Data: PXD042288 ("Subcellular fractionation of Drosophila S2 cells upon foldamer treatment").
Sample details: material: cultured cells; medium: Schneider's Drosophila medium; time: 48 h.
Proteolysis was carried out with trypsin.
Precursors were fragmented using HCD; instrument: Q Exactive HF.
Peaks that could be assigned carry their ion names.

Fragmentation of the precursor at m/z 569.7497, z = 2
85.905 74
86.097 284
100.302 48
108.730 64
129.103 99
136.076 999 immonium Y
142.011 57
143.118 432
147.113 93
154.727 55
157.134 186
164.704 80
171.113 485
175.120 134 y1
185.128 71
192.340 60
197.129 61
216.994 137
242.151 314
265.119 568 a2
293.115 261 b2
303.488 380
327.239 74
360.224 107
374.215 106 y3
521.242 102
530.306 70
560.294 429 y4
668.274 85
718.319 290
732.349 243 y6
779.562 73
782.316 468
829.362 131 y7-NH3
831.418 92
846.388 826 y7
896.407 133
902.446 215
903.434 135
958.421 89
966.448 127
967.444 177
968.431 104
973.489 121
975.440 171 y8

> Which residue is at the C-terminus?
The residue is arginine (R).

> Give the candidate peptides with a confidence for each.
YENGDWAQR
Assignment confidence: 99%
Runners-up: none found